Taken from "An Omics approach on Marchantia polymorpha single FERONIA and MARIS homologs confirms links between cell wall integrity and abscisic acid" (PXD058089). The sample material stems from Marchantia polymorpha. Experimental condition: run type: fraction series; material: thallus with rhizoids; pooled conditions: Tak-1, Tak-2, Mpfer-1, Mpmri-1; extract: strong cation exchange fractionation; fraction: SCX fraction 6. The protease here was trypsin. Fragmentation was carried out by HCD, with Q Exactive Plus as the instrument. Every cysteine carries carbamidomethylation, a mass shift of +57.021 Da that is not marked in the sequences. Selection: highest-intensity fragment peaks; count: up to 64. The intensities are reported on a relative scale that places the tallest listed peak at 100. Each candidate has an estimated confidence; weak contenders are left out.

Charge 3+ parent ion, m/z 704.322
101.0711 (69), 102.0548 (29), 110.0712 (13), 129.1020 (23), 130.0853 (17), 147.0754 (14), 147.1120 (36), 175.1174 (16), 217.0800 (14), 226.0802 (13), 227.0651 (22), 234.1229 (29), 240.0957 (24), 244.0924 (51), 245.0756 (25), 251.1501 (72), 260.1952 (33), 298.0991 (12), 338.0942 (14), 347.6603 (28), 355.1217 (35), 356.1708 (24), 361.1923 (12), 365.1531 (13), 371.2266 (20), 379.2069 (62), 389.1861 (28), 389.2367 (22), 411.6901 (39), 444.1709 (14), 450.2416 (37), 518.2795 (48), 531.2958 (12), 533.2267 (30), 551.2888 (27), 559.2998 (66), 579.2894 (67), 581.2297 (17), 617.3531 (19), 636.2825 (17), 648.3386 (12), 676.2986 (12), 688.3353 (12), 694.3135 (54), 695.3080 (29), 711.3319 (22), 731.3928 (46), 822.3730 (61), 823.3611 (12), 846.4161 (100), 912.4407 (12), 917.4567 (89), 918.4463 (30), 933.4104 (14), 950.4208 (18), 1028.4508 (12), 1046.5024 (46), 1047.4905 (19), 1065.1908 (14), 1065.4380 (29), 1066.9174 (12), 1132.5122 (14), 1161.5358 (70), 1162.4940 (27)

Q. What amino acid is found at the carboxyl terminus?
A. K, that is, lysine.

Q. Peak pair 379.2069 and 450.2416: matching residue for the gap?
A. Gap: 71.0347 | Match: alanine (A) | Residue mass: 71.0371

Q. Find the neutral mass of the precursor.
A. (m/z − 1.00728) × 3 = 2109.944 Da.

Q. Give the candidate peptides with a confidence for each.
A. IHQAEDQQDEADNVEELK 0.99

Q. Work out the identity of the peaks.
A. 147.1120 = y1 | 260.1952 = y2 | 389.2367 = y3 | 518.2795 = y4 | 617.3531 = y5 | 731.3928 = y6 | 846.4161 = y7 | 917.4567 = y8 | 1046.5024 = y9 | 1161.5358 = y10 | 251.1501 = b2 | 379.2069 = b3 | 450.2416 = b4 | 579.2894 = b5 | 694.3135 = b6 | 347.6603 = b6^2 | 822.3730 = b7 | 411.6901 = b7^2 | 950.4208 = b8 | 533.2267 = b9^2 | 129.1020 = y1-18 | 130.0853 = y1-17 | 371.2266 = y3-18 | 636.2825 = y11-18^2 | 361.1923 = b3-18 | 676.2986 = b6-18 | 933.4104 = b8-17 | 551.2888 = a5 | 217.0800 = internal ED-28 | 227.0651 = internal ED-18 | 244.0924 = internal DQ | 245.0756 = internal ED | 444.1709 = internal QAED | 101.0711 = immonium Q | 102.0548 = immonium E | 110.0712 = immonium H

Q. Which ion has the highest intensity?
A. m/z 846.4161: y7, the last 7 residues (DNVEELK), charge 1+.

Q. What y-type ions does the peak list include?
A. y1, y2, y3, y4, y5, y6, y7, y8, y9 and y10.

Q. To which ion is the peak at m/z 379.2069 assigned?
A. Assignment for m/z 379.2069: b3, i.e. the first 3 residues (IHQ), charge 1+.

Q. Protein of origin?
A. 5'-3' exoribonuclease (Mp_3g08820, A0AAF6AYT9), residues 411 to 428.